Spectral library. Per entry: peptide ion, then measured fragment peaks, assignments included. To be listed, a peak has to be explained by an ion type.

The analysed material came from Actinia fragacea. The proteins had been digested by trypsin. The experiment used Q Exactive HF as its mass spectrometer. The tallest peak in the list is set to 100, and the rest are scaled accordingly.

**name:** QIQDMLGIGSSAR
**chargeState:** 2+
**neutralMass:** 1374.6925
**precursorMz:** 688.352
101.0711 = 28 [a1]
104.0529 = 8 [immonium M]
175.1186 = 21 [y1]
214.1545 = 53 [a2]
216.0976 = 9 [int QD-CO]
224.1389 = 17 [b2-H2O]
225.1226 = 15 [b2-NH3]
228.1341 = 7 [int GIG]
242.1493 = 16 [b2]
244.0924 = 19 [int QD]
352.1963 = 8 [b3-H2O]
353.1808 = 15 [b3-NH3]
360.1581 = 7 [int DML]
375.1321 = 6 [int QDM]
467.2233 = 15 [b4-H2O]
468.2072 = 59 [b4-NH3]
477.2399 = 50 [y5]
590.3237 = 15 [y6]
599.2486 = 7 [b5-NH3]
630.3203 = 8 [y7-NH3]
647.3453 = 100 [y7]
679.3459 = 47 [precursor-H2O(2+)]
760.4296 = 55 [y8]
891.4677 = 35 [y9]
1006.4973 = 55 [y10]
1117.5270 = 7 [y11-NH3]
1134.5541 = 80 [y11]
Probability correct: 99%

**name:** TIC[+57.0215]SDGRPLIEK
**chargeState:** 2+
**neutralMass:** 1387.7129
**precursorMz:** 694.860
129.1020 = 24 [y1-H2O]
130.0860 = 12 [y1-NH3]
133.0426 = 18 [immonium C(cam)]
147.1124 = 33 [y1]
187.1436 = 100 [a2]
215.1384 = 17 [b2]
258.1439 = 14 [y2-H2O]
276.1547 = 12 [y2]
375.1680 = 7 [b3]
587.7956 = 42 [y10(2+)]
599.3748 = 6 [y5]
644.3378 = 6 [y11(2+)]
812.4971 = 19 [y7]
927.5245 = 8 [y8]
1000.4869 = 7 [b9]
1014.5555 = 23 [y9]
1085.5750 = 7 [a10]
1113.5681 = 14 [b10]
1156.5762 = 6 [y10-H2O]
1174.5844 = 66 [y10]
1242.6106 = 11 [b11]
Probability correct: 90%

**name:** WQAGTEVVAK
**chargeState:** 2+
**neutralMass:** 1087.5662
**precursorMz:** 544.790
101.0710 = 6 [immonium Q]
102.0551 = 8 [immonium E]
129.1021 = 46 [y1-H2O]
130.0861 = 17 [y1-NH3]
147.1124 = 41 [y1]
159.0913 = 100 [immonium W]
201.1229 = 19 [y2-NH3]
218.1491 = 19 [y2]
298.1179 = 28 [b2-NH3]
315.1442 = 17 [b2]
317.2175 = 25 [y3]
359.1547 = 6 [int AGTE]
416.2856 = 9 [y4]
442.7442 = 7 [y9-H2O(2+)]
703.3967 = 17 [y7]
774.4329 = 53 [y8]
885.4650 = 37 [y9-NH3]
902.4956 = 10 [y9]
Probability correct: 99%